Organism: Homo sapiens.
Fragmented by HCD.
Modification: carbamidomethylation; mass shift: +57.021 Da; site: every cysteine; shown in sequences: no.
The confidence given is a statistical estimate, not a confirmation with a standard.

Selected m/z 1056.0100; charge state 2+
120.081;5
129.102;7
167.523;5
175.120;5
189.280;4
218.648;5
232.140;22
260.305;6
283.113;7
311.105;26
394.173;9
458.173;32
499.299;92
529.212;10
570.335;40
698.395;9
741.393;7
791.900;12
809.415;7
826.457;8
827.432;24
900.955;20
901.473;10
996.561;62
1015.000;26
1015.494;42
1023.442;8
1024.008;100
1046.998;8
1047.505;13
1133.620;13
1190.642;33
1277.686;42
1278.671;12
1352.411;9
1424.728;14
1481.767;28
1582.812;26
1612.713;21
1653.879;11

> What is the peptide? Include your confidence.
M(ox)YFATGFSGHGLQQAPGIGR (very high, 99%)

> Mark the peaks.
120.08: F immonium
175.12: y1
232.14: y2
283.11: a2
311.11: b2
458.17: b3
499.30: y5
529.21: b4
570.34: y6
698.40: y7
741.39: y15++
791.90: y16++
809.42: y8-NH3
826.46: y8
827.43: y17++
900.96: y18++
996.56: y10
1024.01: p-CH4SO++
1047.00: p-H2O++
1047.51: p-NH3++
1133.62: y11
1190.64: y12
1277.69: y13
1424.73: y14
1481.77: y15
1582.81: y16
1612.71: b15